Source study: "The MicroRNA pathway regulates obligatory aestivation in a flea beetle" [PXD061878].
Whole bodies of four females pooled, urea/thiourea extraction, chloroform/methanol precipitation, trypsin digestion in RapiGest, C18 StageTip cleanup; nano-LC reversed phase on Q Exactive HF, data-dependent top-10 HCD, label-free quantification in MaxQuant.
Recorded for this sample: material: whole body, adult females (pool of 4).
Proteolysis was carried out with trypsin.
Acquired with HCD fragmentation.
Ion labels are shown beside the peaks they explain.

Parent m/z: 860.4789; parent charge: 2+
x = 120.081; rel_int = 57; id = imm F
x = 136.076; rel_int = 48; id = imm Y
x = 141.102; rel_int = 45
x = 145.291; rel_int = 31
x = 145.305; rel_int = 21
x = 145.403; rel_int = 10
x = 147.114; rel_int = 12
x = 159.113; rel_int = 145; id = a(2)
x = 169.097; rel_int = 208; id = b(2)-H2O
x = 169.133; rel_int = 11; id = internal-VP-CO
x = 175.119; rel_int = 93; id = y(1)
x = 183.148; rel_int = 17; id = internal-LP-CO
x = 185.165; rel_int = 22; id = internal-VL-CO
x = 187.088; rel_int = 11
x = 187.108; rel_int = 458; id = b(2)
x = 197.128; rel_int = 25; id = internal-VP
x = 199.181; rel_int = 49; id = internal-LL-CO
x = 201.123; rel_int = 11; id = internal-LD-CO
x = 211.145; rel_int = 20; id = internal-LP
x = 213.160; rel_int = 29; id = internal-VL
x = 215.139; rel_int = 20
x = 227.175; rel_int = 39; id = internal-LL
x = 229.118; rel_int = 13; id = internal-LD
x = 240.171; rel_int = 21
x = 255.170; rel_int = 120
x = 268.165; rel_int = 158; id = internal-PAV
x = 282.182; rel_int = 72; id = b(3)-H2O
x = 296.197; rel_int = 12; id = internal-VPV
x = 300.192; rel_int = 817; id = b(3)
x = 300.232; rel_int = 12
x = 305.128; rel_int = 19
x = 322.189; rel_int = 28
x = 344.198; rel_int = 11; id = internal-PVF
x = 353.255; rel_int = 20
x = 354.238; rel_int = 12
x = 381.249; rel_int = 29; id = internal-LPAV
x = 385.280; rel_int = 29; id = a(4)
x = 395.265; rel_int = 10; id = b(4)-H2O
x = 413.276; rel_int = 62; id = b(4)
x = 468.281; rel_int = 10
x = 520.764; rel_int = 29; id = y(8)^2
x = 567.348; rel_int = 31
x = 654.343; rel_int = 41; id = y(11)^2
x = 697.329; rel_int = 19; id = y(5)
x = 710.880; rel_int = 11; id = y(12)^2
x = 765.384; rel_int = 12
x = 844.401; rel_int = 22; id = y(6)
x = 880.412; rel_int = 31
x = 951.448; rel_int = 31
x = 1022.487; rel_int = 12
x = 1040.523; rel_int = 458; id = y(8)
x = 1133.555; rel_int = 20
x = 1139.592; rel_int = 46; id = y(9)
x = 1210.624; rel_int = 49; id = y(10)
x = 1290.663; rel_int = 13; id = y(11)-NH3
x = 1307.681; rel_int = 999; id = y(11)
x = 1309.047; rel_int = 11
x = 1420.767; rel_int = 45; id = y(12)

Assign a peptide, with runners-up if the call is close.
{"SVLLPAVPVFMYLDR": "99%"}